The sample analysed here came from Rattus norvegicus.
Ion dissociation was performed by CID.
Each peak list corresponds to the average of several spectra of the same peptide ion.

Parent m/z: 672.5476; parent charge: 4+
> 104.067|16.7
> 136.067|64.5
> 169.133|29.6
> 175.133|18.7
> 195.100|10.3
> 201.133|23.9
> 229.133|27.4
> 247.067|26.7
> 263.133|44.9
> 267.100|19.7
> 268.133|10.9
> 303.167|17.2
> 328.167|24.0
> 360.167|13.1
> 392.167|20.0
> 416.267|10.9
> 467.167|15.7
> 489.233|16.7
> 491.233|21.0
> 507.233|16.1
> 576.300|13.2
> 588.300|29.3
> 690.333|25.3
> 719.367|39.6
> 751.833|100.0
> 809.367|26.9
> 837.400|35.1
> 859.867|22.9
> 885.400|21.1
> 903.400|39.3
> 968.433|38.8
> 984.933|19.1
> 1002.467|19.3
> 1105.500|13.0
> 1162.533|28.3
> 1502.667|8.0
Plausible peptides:
1) VEYPVMYSTDPENGHMFNC[Carbamidomethyl]IQR 0.98
Modified residues: carbamidomethylation on C19 | Molecular formula: C116H171N31O37S3 | Theoretical neutral mass: 2686.1614 Da | Backbone bonds with an ion: 16 of 21 | Residues whose order the peaks leave open: V1-Y3, P11-N13, Q21-R22
Marked peaks: y2 +QR 303.167, y3 +I 416.267, y4 +C[Carbamidomethyl] 576.300, y5 +N 690.333, y6 +F 837.400, y7 +M 968.433, y8 +H 1105.500, y9 +G 1162.533, y12 +PEN 1502.667, y12++ 751.833, y13++ +D 809.367, y14++ +T 859.867, y15++ +S 903.400, y16++ +Y 984.933, b3 +VEY 392.167, b4 +P 489.233, b5 +V 588.300, b6 +M 719.367, int PVM 328.167, int YPVM 491.233